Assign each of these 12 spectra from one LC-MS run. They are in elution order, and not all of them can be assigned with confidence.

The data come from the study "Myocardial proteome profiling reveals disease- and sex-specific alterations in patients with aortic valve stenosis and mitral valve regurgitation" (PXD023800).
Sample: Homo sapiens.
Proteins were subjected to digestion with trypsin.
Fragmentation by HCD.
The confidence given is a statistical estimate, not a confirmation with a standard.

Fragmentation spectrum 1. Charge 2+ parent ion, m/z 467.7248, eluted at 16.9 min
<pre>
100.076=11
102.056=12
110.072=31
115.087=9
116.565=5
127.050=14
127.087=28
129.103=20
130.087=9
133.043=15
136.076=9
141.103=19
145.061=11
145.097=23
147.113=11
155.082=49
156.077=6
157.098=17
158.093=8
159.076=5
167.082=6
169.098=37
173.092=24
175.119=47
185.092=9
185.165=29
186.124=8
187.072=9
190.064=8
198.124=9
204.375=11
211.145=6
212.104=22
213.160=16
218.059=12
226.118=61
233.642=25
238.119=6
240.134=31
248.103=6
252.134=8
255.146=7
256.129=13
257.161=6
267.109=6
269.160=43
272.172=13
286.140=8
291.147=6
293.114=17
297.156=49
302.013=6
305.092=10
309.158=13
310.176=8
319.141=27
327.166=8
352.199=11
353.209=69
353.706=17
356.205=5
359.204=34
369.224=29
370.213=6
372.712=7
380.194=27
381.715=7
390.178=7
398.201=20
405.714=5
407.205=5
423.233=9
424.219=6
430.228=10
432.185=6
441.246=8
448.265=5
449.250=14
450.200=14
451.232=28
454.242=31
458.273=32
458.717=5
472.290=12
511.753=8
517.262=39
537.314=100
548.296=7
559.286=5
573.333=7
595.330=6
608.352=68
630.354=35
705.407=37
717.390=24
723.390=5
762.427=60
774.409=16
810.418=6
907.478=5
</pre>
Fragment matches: y1 +R (175.119), y3 +PS (359.204), y4 +L (472.290), y5 +T (573.333), y6 +G (630.354), y7 +S (717.390), y8 +G (774.409), b2 +C[+57.0215]G (218.059), b3 +S (305.092), y1-NH3 (158.093), a1 (133.043), a2 (190.064), prec-H2O 2+ (458.717)
Likeliest peptide: C[+57.0215]GSGTLPSR (very likely)
Molecular formula: C36H63N13O14S
Theoretical neutral mass: 933.4338 Da
Mass error: +1.3 ppm
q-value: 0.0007
Residues the ladder does not order: P7-S8

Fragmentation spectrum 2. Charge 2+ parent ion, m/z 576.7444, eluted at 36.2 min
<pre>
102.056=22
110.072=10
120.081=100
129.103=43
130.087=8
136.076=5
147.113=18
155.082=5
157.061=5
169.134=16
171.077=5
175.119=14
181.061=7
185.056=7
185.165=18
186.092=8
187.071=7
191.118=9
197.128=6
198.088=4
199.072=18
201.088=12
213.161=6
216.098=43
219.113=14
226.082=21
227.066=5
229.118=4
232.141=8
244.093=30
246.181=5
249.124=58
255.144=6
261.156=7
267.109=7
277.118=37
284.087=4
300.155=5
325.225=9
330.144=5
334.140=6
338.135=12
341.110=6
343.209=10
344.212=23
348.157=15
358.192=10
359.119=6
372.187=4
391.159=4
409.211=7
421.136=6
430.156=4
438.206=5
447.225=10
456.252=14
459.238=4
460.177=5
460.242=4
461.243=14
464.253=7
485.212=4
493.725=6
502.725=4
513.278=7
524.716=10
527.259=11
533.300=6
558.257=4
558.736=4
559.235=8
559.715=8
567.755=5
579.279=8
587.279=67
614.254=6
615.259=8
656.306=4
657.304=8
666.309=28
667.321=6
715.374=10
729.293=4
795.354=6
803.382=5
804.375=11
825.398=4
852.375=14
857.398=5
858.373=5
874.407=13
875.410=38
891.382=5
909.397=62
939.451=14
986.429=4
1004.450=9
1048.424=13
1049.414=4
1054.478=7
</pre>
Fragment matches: y1 +K (147.113), y2 +V (246.181), y3 +W[+31.9898] (464.253), y4 +D (579.279), y5 +S (666.309), y6 +E (795.354), y7 +G (852.375), y8 +G (909.397), b2 +NE (244.093), y1-H2O (129.103), y1-NH3 (130.087), y3-NH3 (447.225), y8-H2O (891.382), b2-H2O (226.082), b2-NH3 (227.066), b3-NH3 (284.087), b4-NH3 (341.110), a2 (216.098), internal SDW[+31.9898] (421.136), immonium E (102.056)
Likeliest peptide: NEGGESDW[+31.9898]VK (very likely)
Molecular formula: C47H69N13O21
Theoretical neutral mass: 1151.4731 Da
Mass error: +1.0 ppm
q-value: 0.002
Residues the ladder does not order: N1-E2

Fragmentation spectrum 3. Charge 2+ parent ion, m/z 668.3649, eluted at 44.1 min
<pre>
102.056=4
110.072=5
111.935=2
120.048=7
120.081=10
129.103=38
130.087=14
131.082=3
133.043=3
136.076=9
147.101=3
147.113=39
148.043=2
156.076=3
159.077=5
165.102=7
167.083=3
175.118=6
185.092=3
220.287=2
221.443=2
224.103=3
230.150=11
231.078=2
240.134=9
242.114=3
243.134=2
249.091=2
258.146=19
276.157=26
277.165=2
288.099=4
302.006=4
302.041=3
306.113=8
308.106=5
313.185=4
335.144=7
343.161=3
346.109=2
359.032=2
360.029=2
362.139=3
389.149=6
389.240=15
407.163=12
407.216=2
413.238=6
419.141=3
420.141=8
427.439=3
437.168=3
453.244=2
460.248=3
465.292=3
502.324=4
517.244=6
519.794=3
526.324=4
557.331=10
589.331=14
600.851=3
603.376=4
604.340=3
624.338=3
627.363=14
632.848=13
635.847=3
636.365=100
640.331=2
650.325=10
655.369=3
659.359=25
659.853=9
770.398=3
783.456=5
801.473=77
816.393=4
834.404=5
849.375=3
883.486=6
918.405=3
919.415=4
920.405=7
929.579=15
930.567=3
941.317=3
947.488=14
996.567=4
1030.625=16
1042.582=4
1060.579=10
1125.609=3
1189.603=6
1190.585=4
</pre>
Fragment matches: y1 +K (147.113), y2 +E (276.157), y3 +I (389.240), y4 +I (502.324), y5 +T (603.376), y7 +PT (801.473), y8 +K (929.579), y8 2+ (465.292), y9 +T (1030.625), y10 2+ +M[+15.9949] (589.331), y11 2+ +S (632.848), b2 +AS (159.077), b3 +M[+15.9949] (306.113), b4 +T (407.163), b8 (834.404), b9 +I (947.488), b10 +I (1060.579), b11 +E (1189.603), y1-H2O (129.103), y1-NH3 (130.087), y2-H2O (258.146), y7-H2O (783.456), y10-CH4SO 2+ (557.331), y11-CH4SO 2+ (600.851), y11-NH3 2+ (624.338), b3-CH4SO (242.114), b3-H2O (288.099), b4-CH4SO (343.161), b4-H2O (389.149), b5-H2O (517.244), b8-H2O (816.393), b9-CH4SO (883.486), a2 (131.082), prec-CH4SO 2+ (636.365), prec-H2O 2+ (659.359), prec-NH3 2+ (659.853), internal TK (230.150), internal IE (243.134), internal M[+15.9949]T (249.091), internal PTTI (413.238), internal PTTII (526.324), internal PTTIIE (655.369), immonium E (102.056)
Likeliest peptide: ASM[+15.9949]TKPTTIIEK (near certain)
Molecular formula: C57H102N14O20S
Theoretical neutral mass: 1334.7116 Da
Mass error: +2.8 ppm
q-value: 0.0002
Residues the ladder does not order: P6-T7

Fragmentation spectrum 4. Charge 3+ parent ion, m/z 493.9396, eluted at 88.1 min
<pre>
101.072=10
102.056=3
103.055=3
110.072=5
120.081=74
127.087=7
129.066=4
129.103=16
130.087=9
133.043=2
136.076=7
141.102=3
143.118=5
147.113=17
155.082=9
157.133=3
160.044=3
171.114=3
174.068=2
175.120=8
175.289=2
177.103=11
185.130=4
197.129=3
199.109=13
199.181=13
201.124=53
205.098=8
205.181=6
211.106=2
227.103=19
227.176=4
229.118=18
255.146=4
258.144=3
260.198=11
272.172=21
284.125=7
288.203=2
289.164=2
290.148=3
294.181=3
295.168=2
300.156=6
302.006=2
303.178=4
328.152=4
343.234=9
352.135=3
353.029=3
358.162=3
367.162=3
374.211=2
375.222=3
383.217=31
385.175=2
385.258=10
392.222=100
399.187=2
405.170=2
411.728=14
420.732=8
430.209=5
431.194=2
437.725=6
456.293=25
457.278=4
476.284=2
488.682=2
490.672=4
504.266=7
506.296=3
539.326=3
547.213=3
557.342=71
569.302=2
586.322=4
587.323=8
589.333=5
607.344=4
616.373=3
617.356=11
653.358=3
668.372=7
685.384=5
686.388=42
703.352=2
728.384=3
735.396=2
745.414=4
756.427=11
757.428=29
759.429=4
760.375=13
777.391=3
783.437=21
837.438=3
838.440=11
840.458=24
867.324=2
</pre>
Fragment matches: y1 +K (147.113), y2 +L (260.198), y3 +D (375.222), y4 +E (504.266), y5 +L (617.356), y6 +Q (745.414), y9 2+ +YTQ (569.302), b3 +KLT (343.234), b4 +Y (506.296), b5 +T (607.344), b6 +Q (735.396), y1-H2O (129.103), y1-NH3 (130.087), y6-NH3 (728.384), b5-H2O (589.333), b5-H2O 2+ (295.168), immonium Q (101.072), immonium E (102.056), immonium Y (136.076)
Likeliest peptide: KLTYTQQLEDLK (very likely)
Molecular formula: C66H110N16O22
Theoretical neutral mass: 1478.7981 Da
Mass error: -0.7 ppm
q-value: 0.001
Residues the ladder does not order: K1-T3

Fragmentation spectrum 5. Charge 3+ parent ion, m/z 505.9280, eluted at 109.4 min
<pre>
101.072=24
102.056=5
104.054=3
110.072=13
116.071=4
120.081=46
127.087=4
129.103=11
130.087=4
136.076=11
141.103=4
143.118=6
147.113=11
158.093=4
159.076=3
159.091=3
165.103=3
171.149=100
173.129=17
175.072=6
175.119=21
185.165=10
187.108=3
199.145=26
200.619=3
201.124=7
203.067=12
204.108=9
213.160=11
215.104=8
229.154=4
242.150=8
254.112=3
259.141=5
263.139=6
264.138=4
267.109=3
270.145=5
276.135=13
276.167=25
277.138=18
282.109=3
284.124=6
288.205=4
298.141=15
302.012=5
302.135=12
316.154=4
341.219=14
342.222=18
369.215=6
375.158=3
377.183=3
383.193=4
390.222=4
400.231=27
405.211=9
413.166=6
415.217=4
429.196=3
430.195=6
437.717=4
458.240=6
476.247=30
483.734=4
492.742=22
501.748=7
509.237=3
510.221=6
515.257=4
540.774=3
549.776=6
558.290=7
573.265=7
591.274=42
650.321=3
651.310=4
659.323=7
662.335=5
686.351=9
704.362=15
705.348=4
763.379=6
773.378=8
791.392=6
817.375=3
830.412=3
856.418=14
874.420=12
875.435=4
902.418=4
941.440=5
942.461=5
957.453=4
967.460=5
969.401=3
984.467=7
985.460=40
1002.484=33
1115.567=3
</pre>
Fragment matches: y1 +R (175.119), y2 +T (276.167), y3 +E (405.211), y4 +A (476.247), y5 +D (591.274), y6 +L (704.362), y7 +S (791.392), y8 +T[-18.0106] (874.420), y8 2+ (437.717), y9 +Q (1002.484), y9 2+ (501.748), y10 +L (1115.567), y10 2+ (558.290), y12 2+ +DS (659.323), b2 +VV (199.145), y1-NH3 (158.093), y2-NH3 (259.141), y4-H2O (458.240), y5-H2O (573.265), y6-H2O (686.351), y7-H2O (773.378), y8-H2O (856.418), y9-H2O (984.467), y9-NH3 (985.460), y9-H2O 2+ (492.742), y10-NH3 2+ (549.776), y12-H2O 2+ (650.321), b4-H2O (383.193), a2 (171.149), internal SL-CO (173.129), internal DS-CO (175.072), internal VD-CO (187.108), internal SL (201.124), internal DS (203.067), internal VD (215.104), internal LQ (242.150), internal VDS-H2O (284.124), internal VDS (302.135), internal VDSL (415.217), immonium Q (101.072), immonium E (102.056)
Likeliest peptide: VVDSLQT[-18.0106]SLDAETR (likely); alternatively VVDSLQTS[-18.0106]LDAETR (long shot)

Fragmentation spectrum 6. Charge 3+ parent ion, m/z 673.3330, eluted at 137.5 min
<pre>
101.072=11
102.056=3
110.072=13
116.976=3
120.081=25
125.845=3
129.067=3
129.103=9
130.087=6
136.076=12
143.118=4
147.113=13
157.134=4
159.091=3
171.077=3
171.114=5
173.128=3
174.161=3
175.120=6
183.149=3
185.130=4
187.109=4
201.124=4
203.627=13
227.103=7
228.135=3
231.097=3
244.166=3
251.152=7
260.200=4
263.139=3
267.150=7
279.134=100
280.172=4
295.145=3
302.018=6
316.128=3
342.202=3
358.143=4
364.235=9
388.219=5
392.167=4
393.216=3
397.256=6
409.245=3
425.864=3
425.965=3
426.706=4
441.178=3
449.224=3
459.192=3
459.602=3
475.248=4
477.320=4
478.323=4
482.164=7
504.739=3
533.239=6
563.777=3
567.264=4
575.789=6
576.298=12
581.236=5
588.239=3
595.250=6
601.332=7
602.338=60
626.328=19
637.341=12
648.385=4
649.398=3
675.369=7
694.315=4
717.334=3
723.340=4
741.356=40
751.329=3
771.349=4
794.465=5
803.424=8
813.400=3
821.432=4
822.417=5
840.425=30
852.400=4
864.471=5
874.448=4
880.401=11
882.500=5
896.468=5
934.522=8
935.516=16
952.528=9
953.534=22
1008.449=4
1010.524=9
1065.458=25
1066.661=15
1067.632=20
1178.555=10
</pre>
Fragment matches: y1 +K (147.113), y2 +I (260.200), y3 +H (397.256), y6 +GGD (626.328), y7 +D (741.356), y8 +V (840.425), y10 +GL (1010.524), b2 +FF (295.145), b6 (717.334), b7 +Y (880.401), b8 +Q (1008.449), b8 2+ (504.739), b9 +G (1065.458), b9 2+ (533.239), b10 +L (1178.555), y1-H2O (129.103), y1-NH3 (130.087), y7-H2O (723.340), y8-H2O (822.417), a2 (267.150), a7 (852.400), immonium Q (101.072), immonium E (102.056), immonium H (110.072), immonium F (120.081), immonium Y (136.076)
Likeliest peptide: FFVHEGYQGLVDGGDHIK (near certain)
Molecular formula: C93H132N24O27
Theoretical neutral mass: 2016.9694 Da
Mass error: +3.9 ppm
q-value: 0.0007
Residues the ladder does not order: V3-G6, G13-D15

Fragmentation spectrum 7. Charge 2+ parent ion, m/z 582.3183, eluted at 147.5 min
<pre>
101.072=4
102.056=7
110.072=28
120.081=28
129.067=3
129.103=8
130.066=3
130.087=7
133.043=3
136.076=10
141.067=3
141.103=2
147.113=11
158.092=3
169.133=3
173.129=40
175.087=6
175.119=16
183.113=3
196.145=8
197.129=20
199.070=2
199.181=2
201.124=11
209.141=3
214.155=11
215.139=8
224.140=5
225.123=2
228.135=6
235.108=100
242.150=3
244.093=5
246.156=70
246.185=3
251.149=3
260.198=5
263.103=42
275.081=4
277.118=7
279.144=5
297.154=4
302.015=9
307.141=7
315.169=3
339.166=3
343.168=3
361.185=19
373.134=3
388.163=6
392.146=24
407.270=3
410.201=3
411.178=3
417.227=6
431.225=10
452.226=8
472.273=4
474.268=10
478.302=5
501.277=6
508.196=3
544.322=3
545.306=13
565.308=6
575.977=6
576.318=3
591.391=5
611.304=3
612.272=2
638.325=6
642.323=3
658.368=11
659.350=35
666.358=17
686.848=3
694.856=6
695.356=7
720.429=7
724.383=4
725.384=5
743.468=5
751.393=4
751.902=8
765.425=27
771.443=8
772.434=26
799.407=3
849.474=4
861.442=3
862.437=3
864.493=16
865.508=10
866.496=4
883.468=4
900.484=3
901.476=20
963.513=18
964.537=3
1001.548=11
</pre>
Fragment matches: y1 +K (147.113), y2 +L (260.198), y3 +F (407.270), y4 +A (478.302), y5 +I (591.391), y6 +E (720.429), y7 +E (849.474), y8 +N (963.513), b2 +SL (201.124), b3 +N (315.169), y1-H2O (129.103), y1-NH3 (130.087), b2-H2O (183.113), b3-H2O (297.154), a2 (173.129), immonium E (102.056), immonium F (120.081)
Likeliest peptide: SLNEEIAFLK (near certain)
Molecular formula: C53H86N12O17
Theoretical neutral mass: 1162.6234 Da
Mass error: -1.2 ppm
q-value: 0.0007
Residues the ladder does not order: S1-L2

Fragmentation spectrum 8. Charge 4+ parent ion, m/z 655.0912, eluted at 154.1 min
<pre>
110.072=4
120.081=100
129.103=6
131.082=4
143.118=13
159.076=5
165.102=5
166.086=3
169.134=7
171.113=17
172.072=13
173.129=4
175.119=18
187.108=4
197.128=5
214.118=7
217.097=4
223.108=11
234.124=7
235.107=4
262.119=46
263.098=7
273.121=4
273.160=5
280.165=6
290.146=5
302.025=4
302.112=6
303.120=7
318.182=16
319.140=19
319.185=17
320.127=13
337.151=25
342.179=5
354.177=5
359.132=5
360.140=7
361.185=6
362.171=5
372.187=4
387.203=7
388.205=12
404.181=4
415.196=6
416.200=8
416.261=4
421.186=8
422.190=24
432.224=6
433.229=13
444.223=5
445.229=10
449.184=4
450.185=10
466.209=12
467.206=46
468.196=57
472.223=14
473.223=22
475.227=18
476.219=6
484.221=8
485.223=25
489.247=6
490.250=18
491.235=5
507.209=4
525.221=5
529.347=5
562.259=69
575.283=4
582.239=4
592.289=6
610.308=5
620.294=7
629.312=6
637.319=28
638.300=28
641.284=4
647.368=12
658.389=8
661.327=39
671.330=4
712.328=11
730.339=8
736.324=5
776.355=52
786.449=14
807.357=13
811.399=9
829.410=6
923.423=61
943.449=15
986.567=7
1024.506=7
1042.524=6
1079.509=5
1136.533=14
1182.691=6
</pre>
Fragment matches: y1 +R (175.119), y3 +LQ (416.261), y4 +I (529.347), y5 +E (658.389), y6 +Q (786.449), y8 +TV (986.567), y10 +PV (1182.691), b5 (525.221), b6 +G (582.239), b8 +PG (736.324), b9 +A (807.357), b9 2+ (404.181), y11-H2O 2+ (647.368), b5-H2O (507.209), immonium H (110.072)
Likeliest peptide: AHNMAGPGAPVTTTEPVTVQEILQR (very likely)
Molecular formula: C112H185N33O37S
Theoretical neutral mass: 2616.3330 Da
Mass error: +1.0 ppm
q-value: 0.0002
Residues the ladder does not order: A1-A5, P7-G8, P10-E15, P16-V17, T18-V19, L23-Q24

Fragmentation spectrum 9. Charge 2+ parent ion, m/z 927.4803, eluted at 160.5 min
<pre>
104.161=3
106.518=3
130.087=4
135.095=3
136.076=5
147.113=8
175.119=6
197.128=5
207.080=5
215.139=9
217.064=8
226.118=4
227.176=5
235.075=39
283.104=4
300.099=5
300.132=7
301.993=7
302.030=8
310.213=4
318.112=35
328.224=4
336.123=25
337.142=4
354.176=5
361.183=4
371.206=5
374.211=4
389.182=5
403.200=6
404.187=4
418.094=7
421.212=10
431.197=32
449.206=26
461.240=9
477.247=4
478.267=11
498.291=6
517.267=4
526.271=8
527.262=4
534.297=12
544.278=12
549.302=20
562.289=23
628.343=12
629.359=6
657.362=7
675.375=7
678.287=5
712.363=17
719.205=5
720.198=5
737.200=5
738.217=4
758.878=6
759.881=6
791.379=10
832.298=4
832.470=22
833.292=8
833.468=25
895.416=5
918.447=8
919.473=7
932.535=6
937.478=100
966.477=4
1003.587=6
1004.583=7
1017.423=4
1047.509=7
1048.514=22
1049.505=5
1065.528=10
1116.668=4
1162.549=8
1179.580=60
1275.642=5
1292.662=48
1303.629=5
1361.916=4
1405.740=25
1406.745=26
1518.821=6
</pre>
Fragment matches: y1 +K (147.113), y3 +W[+31.9898]L (478.267), y4 +A (549.302), y5 +Y (712.363), y7 +PQ (937.478), y8 +Q (1065.528), y9 +N (1179.580), y10 +I (1292.662), y11 +L (1405.740), y12 +L (1518.821), b2 +M[+15.9949]S (235.075), b3 +T (336.123), b4 +L (449.206), b5 +L (562.289), b6 +I (675.375), y1-NH3 (130.087), y3-NH3 (461.240), y8-NH3 (1048.514), y9-NH3 (1162.549), y10-NH3 (1275.642), b2-H2O (217.064), b3-H2O (318.112), b4-H2O (431.197), b5-CH4SO (498.291), b5-H2O (544.278), b6-H2O (657.362), a2 (207.080), a4 (421.212), a5 (534.297), internal TL-H2O (197.128), internal TL (215.139), internal QP (226.118), internal LL (227.176), internal TLL-H2O (310.213), internal TLL (328.224), internal QPQ (354.176), internal PQY (389.182), internal AW[+31.9898]L (403.200), internal PQYAW[+31.9898] (678.287), immonium Y (136.076), y11 M+1 (1406.745)
Likeliest peptide: M[+15.9949]STLLINQPQYAW[+31.9898]LK (very likely)
Molecular formula: C84H132N20O25S
Theoretical neutral mass: 1852.9393 Da
Mass error: +3.6 ppm
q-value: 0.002
Residues the ladder does not order: M1-S2, P9-Q10, W13-L14

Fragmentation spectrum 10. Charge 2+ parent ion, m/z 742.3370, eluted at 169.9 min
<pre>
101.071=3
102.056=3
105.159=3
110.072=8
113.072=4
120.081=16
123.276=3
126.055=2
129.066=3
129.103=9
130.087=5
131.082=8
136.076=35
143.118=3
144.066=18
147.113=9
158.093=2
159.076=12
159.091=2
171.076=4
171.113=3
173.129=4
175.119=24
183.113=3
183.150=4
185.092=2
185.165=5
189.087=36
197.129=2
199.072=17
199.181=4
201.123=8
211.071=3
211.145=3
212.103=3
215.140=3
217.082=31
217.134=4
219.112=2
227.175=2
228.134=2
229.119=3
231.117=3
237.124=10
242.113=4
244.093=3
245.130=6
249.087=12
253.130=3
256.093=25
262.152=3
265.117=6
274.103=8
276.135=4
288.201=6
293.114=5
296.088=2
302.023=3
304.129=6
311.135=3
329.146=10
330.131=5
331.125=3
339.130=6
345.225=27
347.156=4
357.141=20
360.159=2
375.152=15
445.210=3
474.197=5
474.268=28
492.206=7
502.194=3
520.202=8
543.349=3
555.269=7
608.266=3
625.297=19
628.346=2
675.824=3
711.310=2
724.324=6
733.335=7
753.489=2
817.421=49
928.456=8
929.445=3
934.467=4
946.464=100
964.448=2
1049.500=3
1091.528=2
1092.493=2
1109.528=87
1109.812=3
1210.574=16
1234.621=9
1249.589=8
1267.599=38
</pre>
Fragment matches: y1 +R (175.119), y2 +L (288.201), y3 +G (345.225), y4 +E (474.268), y7 +D[-18.0106]FV (817.421), y8 +E (946.464), y9 +Y (1109.528), y9 2+ (555.269), y10 +T (1210.574), y11 +G (1267.599), b2 +DT (217.082), b3 +G (274.103), b4 +T (375.152), y1-NH3 (158.093), y8-H2O (928.456), y8-NH3 (929.445), y9-NH3 (1092.493), y11-H2O (1249.589), y11-H2O 2+ (625.297), y12-H2O 2+ (675.824), b2-H2O (199.072), b3-H2O (256.093), b4-H2O (357.141), b5-H2O (520.202), a2 (189.087), a4 (347.156), prec-H2O 2+ (733.335), internal TG-CO (131.082), internal GL-CO (143.118), internal TG (159.076), internal GL (171.113), internal VE-CO (201.123), internal VE (229.119), internal TY-CO (237.124), internal TY (265.117), internal YE (293.114), immonium E (102.056), immonium F (120.081), immonium Y (136.076)
Likeliest peptide: DTGTYED[-18.0106]FVEGLR (very likely)
Molecular formula: C65H94N16O24
Theoretical neutral mass: 1482.6627 Da
Mass error: -2.2 ppm
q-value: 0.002
Residues the ladder does not order: D1-T2, D7-V9

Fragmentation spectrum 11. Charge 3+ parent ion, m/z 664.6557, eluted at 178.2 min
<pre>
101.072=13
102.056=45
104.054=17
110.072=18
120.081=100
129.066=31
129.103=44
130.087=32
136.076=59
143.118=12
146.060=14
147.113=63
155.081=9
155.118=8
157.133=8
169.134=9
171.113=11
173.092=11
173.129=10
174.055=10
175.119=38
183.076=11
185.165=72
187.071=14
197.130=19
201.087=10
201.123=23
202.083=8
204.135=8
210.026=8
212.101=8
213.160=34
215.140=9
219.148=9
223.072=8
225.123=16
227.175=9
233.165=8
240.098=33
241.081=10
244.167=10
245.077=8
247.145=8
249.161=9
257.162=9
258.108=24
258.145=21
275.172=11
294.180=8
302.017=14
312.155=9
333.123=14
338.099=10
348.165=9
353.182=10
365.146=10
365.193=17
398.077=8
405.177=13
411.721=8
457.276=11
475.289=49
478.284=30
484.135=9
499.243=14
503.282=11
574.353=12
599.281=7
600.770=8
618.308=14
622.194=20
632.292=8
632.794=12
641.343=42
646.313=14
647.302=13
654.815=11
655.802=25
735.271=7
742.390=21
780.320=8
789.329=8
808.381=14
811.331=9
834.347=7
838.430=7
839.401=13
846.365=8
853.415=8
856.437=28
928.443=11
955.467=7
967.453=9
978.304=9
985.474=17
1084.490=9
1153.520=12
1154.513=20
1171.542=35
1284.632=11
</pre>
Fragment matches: y1 +R (175.119), y2 +W[+3.9949] (365.193), y3 +L (478.284), y4 +Y (641.343), y5 +T (742.390), y6 +N (856.437), y7 +E (985.474), y9 +GE (1171.542), y10 +L (1284.632), b2 +VL (213.160), y2-NH3 (348.165), y6-H2O (838.430), y6-NH3 (839.401), y7-H2O (967.453), y9-H2O (1153.520), y9-NH3 (1154.513), a2 (185.165), internal SNM (333.123), internal YSN (365.146), immonium E (102.056), immonium M (104.054), immonium Y (136.076)
Likeliest peptide: VLYSNMLGEENTYLW[+3.9949]R (very likely)
Molecular formula: C89H134N22O28S
Theoretical neutral mass: 1990.9459 Da
Mass error: -0.3 ppm
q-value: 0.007
Residues the ladder does not order: V1-L2, Y3-M6, G8-E9

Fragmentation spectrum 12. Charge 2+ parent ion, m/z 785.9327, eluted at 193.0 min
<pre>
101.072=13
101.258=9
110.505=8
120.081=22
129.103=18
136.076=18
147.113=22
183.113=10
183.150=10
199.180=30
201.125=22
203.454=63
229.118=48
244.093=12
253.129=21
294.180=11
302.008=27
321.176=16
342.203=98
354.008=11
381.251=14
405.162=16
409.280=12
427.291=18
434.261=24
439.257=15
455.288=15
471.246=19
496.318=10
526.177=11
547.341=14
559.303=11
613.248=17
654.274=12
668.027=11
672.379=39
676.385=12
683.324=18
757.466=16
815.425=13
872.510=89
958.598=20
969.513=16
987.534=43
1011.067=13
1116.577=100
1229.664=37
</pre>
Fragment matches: y1 +K (147.113), y3 +SS (321.176), y4 +I (434.261), y5 +I (547.341), y6 +E (676.385), y8 +PV (872.510), y9 +D (987.534), y10 +E (1116.577), y11 +I (1229.664), b2 +LD (229.118), b3 +L (342.203), b4 +I (455.288), y1-H2O (129.103), y9-H2O (969.513), a2 (201.125), a4 (427.291), internal PVEI (439.257), internal DLIE (471.246)
Likeliest peptide: LDLIEDPVEIISSK (near certain)
Molecular formula: C70H119N15O25
Theoretical neutral mass: 1569.8502 Da
Mass error: +0.4 ppm
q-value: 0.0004
Residues the ladder does not order: L1-D2, P7-V8